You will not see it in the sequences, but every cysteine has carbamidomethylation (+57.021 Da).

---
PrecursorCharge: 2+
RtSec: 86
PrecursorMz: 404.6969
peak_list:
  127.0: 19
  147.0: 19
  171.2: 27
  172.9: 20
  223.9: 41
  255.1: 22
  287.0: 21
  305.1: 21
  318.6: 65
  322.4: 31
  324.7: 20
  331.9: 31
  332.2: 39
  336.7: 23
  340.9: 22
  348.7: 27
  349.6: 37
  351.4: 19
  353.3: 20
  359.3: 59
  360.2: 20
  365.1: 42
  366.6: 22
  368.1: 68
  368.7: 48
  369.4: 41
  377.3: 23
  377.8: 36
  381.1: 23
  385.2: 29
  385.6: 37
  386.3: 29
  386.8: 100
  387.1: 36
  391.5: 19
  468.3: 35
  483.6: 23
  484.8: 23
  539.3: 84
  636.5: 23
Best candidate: DGPAYTGK
Assignment confidence: 0.99
Modifications: none; Precursor error: +3.7 ppm; Intensity explained: 15%; Cleavages seen: 5 of 7; Protein's organism: Nitrosopumilus maritimus; Observed mass: 807.379 Da
Peak assignments: y(1) at 147.0, b(2) at 172.9, y(3) at 305.1, y(4) at 468.3, y(5) at 539.3, y(6) at 636.5

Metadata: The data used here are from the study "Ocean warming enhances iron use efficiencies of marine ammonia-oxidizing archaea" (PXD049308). The analysed material came from Nitrosopumilus maritimus SCM1. The sample: strain: SCM1; material: whole cells; medium: trace metal clean medium with 1 mM ammonia. The digest was prepared with trypsin. The experiment used Orbitrap Fusion as its mass spectrometer. Low-resolution MS/MS; allow 0.5 m/z on fragment masses.